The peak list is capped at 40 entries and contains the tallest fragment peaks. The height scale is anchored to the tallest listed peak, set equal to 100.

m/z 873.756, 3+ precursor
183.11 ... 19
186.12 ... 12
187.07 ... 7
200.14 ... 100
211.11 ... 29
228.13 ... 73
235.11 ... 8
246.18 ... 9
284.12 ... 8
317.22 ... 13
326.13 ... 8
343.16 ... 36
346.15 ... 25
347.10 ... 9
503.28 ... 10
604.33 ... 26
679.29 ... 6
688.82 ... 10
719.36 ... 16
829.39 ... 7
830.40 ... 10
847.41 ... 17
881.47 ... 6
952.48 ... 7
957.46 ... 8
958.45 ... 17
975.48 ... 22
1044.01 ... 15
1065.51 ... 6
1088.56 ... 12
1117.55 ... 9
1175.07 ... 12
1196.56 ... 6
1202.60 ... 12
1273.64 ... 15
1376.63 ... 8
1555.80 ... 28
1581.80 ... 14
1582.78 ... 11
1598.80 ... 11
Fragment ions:
246.18: y2 +VK
317.22: y3 +A
503.28: y5 +GE
604.33: y6 +T
719.36: y7 +D
847.41: y8 +Q
975.48: y9 +Q
1598.80: y15
1065.51: y20(2+)
1196.56: y22(2+) +DF
228.13: b2 +NL
343.16: b3 +D
830.40: y8-17
957.46: y9-18
958.45: y9-17
1581.80: y15-17
211.11: b2-17
326.13: b3-17
200.14: a2
186.12: internal-GK
187.07: internal-GE
346.15: internal-C(cam)GK
347.10: internal-GEC(cam)
Proposed sequence: NLDFGEC(cam)GKPGK(cam)ANVQQDTGEAVK, very weak, 30% / NIDFGEC(cam)GKPGK(cam)ANVQQDTGEAVK, very weak, 10% / none of these, weak, 60%
Neutral mass: 2618.246 Da

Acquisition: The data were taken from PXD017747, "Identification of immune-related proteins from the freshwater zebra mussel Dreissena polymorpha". organism=Dreissena polymorpha. Digestion was done with trypsin. Instrument | Q Exactive HF.